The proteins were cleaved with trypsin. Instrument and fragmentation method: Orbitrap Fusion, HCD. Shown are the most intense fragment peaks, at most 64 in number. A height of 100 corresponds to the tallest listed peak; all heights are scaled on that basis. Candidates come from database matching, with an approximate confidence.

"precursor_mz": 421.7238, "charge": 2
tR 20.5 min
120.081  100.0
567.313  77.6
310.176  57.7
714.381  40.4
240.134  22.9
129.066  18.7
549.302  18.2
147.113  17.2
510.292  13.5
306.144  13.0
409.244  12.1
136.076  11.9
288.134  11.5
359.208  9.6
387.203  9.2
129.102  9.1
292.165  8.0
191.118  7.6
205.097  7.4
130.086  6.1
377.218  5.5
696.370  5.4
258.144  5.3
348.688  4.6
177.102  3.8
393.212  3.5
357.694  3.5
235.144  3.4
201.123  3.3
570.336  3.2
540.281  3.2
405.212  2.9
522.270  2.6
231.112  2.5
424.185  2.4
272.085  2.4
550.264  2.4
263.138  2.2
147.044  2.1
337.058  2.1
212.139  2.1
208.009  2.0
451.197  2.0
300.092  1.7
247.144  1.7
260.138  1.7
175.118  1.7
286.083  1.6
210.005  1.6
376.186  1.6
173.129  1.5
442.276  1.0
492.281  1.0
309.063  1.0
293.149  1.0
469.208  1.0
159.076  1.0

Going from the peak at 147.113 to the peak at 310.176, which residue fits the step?
The interval measures 163.063 and matches tyrosine (Y), residue mass 163.063.

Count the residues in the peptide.
8 amino acid residues.

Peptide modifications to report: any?
No modifications to list.

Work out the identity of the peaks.
y1 = 147.113, y2 = 310.176, y3 = 409.244, y4 = 510.292, y5 = 567.313, y6 = 714.381, y6^2 = 357.694, y7^2 = 393.212, b2 = 129.066, y1-H2O = 129.102, y1-NH3 = 130.086, y2-H2O = 292.165, y2-NH3 = 293.149, y4-H2O = 492.281, y5-H2O = 549.302, y6-H2O = 696.370, y6-H2O^2 = 348.688, int. GT = 159.076, int. TV-CO = 173.129, int. FG-CO = 177.102, int. TV = 201.123, int. FG = 205.097, int. VY-CO = 235.144, int. GTV-H2O = 240.134, int. GTV = 258.144, int. VY = 263.138, int. FGT-H2O = 288.134, int. FGT = 306.144, int. FGTV = 405.212, imm. F = 120.081, imm. Y = 136.076

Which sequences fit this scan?
GAFGTVYK [99%]